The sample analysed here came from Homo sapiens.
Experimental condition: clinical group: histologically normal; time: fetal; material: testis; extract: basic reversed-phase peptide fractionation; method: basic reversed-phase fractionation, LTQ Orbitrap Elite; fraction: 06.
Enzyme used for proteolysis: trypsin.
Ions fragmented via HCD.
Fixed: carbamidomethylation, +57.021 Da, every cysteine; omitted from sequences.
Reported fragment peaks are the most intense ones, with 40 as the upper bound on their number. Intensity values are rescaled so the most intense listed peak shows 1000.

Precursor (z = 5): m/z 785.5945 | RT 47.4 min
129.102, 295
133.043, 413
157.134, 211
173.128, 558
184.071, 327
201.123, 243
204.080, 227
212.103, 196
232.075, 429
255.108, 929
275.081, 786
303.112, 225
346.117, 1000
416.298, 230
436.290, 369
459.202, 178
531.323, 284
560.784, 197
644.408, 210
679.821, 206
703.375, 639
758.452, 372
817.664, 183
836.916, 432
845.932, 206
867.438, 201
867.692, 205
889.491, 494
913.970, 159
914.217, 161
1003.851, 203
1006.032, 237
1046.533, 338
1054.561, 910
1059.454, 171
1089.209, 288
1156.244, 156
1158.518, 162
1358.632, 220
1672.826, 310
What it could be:
* [Carbamyl]-ACALSIEESCRPGDKVPPIKPNAGEESVMNLDKLR | fairly high
Modified residues: carbamylation on the N-terminus; Elemental formula: C164H275N49O56S3; Share of listed intensity explained: 65%; Bonds covered: 12 of 34; Source protein: Succinate dehydrogenase [ubiquinone] flavoprotein subunit, mitochondrial (SDHA, P31040); Location: 466-500; Observed mass: 3922.936 Da
Fragment annotation: 133.043 C(cam) immonium | 173.128 int(LS-CO) | 201.123 int(LS) | 204.080 int(CA-CO) | 212.103 int(PN) | 232.075 int(CA) | 275.081 b2 | 346.117 b3 | 416.298 y3 | 436.290 int(PPIK) | 459.202 b4 | 531.323 y4 | 644.408 y5 | 703.375 y19^3+ | 758.452 y6 | 836.916 y15^2+ | 889.491 y7 | 1006.032 y18^2+ | 1054.561 y19^2+ | 1089.209 y29^3+ | 1672.826 y15